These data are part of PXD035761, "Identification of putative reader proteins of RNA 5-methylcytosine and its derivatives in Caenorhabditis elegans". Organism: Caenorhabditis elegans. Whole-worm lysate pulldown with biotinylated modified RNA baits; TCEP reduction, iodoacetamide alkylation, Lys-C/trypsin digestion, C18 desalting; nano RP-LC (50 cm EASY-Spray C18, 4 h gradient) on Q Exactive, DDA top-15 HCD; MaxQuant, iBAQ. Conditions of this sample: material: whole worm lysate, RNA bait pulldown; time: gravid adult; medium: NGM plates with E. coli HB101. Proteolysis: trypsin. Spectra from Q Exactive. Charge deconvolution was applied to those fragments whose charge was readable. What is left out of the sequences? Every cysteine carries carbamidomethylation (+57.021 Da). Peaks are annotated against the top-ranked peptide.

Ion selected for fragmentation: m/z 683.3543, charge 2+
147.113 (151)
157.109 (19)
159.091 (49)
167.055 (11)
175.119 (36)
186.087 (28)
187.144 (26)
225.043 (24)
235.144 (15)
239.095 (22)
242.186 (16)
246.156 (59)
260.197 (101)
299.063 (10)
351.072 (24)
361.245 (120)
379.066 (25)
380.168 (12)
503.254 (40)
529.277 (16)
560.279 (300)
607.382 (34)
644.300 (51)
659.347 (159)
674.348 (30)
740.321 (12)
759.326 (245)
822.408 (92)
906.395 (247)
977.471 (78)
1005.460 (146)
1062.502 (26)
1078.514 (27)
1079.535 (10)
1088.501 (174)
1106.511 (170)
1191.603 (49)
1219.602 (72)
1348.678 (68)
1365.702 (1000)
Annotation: 147.113: y1; 260.197: y2; 361.245: y3; 607.382: y5; 529.277: b5; 644.300: b6; 759.326: b7; 380.168: b7++; 906.395: b8; 1005.460: b9; 1106.511: b10; 1219.602: b11; 242.186: y2-H2O; 1088.501: b10-H2O; 977.471: a9; 1078.514: a10; 1191.603: a11; 674.348: p-H2O++; 1365.702: p
Proposed peptides:
* RTAAEN[+0.9840]DFVTLK [98%]
Formula: C59H96N16O21
Monoisotopic mass: 1364.6936 Da
Precursor error: +0.3 ppm
Share of listed intensity explained: 72%
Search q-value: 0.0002
Protein match: Keratin, type II cytoskeletal 2 epidermal (KRT2, P35908)
Protein positions: 275-286
Measured neutral mass: 1364.694 Da
Order not fixed by the main ion series: R1-E5